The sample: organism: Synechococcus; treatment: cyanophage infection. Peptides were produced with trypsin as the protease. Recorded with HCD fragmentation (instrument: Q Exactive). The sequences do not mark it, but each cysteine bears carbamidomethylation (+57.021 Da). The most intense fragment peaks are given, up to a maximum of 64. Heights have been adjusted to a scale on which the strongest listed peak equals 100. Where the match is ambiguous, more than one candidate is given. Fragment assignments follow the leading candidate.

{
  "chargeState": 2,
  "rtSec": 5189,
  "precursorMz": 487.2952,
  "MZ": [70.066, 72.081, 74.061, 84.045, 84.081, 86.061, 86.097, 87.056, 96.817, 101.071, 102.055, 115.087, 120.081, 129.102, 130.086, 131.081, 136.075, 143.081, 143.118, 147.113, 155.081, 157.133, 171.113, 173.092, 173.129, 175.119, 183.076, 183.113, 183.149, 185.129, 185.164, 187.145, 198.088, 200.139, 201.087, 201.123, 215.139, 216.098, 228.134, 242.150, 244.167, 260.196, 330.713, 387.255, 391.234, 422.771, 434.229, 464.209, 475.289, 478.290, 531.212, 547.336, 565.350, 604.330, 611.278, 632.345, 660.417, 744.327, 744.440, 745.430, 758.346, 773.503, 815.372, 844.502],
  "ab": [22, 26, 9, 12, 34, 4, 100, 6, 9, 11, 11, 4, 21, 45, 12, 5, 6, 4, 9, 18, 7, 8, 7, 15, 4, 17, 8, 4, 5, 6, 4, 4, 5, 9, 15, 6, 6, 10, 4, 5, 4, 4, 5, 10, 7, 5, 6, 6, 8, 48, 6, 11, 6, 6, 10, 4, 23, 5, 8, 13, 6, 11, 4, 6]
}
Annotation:
* 147.113 = y1 +K
* 391.234 = y3 +PF
* 547.336 = y4 +R
* 660.417 = y5 +I
* 330.713 = y5^2
* 773.503 = y6 +I
* 387.255 = y6^2
* 422.771 = y7^2 +A
* 201.087 = b2 +EA
* 129.102 = y1-18
* 130.086 = y1-17
* 183.076 = b2-18
* 565.350 = b5-18
* 102.055 = a1
* 173.092 = a2
* 478.290 = precursor-18^2
* 157.133 = internal-AI-28
* 185.129 = internal-AI
* 70.066 = imm(P)
* 84.045 = imm(E-18)
* 84.081 = imm(K-17)
* 86.097 = imm(L/I)
* 120.081 = imm(F)
Candidate: EAIIRPFK
P(correct): 99%
Theoretical neutral mass: 972.5757 Da; Precursor error: +0.2 ppm; Intensity explained: 61%; Cleavages seen: 6 of 7; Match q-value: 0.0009; Measured neutral mass: 972.576 Da; Order not fixed by the main ion series: P6-F7